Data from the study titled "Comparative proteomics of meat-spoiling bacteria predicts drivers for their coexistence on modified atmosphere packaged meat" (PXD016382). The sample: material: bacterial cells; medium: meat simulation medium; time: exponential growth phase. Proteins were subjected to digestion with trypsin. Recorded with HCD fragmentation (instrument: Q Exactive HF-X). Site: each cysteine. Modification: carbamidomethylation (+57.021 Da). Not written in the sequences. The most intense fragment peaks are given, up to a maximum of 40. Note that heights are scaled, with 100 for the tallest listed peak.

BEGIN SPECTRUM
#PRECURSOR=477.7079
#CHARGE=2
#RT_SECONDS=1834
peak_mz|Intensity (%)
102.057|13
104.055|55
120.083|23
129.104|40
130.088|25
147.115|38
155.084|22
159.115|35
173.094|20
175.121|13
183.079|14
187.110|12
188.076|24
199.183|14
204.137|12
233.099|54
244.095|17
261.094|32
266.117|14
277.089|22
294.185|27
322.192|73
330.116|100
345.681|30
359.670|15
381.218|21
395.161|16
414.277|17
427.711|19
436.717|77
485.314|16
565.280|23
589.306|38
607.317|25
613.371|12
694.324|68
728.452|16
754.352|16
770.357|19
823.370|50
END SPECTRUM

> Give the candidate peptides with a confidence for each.
MEEQDFR [0.99]

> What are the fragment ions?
[(102.057, "immonium E"), (104.055, "immonium M"), (120.083, "immonium F"), (175.121, "y1"), (233.099, "a2"), (261.094, "b2"), (322.192, "y2"), (565.280, "y4"), (694.324, "y5"), (823.370, "y6")]